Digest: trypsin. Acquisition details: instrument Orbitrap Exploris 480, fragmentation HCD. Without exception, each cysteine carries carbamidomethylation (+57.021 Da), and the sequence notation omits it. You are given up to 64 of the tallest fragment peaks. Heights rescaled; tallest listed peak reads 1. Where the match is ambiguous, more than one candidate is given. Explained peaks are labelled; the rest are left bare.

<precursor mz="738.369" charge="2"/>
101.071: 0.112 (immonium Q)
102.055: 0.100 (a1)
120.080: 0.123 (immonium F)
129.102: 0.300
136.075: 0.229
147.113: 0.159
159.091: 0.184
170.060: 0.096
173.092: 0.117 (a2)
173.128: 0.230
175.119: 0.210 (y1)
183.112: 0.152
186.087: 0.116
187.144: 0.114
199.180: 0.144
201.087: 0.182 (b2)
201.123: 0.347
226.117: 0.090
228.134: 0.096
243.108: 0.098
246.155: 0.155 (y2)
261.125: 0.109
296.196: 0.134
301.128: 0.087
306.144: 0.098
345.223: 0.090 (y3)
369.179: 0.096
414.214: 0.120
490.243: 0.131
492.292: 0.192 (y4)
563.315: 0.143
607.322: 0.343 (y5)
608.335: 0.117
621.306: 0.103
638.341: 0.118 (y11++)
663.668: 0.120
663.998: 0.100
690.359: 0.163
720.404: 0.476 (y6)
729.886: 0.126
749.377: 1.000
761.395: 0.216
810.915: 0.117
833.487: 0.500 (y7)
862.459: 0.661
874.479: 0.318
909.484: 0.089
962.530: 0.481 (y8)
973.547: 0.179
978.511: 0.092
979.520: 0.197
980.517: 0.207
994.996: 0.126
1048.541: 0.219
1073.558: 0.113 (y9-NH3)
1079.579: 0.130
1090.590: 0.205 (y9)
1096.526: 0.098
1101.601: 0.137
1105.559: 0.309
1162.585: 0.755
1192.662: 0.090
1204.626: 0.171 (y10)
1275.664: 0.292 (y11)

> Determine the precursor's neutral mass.
Neutral mass = 2 × (m/z − 1.00728) = 1474.723 Da.

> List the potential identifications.
EAANQELLDFVAR
Confidence in the match: fairly confident, 90%
Probably mixed in: VTIGGWIGESTTVR/2 at m/z 738.39, with b2 201.123, y5 563.315, y7 749.377, y8 862.459, y9 1048.541, y10 1105.559, y11 1162.585